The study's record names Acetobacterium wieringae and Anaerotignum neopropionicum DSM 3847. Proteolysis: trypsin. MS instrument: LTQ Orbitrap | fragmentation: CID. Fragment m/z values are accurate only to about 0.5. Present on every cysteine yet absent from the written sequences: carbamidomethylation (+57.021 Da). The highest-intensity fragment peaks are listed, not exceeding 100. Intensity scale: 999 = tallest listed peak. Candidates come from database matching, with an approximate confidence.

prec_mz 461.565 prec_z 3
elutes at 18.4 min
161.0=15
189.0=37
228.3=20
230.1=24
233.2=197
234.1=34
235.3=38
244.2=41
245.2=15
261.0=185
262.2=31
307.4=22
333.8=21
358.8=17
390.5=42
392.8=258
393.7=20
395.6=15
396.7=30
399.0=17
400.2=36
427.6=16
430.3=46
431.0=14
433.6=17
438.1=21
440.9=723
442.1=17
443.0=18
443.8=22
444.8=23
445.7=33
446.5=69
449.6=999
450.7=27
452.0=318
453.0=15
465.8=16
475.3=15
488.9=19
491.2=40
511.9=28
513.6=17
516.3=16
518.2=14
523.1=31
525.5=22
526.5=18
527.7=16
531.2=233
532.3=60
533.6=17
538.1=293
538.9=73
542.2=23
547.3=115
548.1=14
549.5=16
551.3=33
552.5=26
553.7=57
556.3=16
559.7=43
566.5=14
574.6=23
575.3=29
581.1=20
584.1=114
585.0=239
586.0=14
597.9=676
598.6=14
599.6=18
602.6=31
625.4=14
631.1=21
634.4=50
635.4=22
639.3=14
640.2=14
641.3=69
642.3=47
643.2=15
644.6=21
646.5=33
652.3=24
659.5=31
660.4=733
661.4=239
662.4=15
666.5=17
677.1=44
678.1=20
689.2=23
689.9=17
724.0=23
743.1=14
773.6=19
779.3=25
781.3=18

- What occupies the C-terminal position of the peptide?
  K (lysine).

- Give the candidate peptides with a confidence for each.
  TSTAENIDEFKK
Match probability: 95%
Lower-ranked matches: nothing close

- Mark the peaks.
  551.3 is y4, 779.3 is y6, 547.3 is y9 2+, 597.9 is y10 2+, 641.3 is y11 2+, 189.0 is b2

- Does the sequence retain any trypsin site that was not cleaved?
  1; cleavage was missed after K11.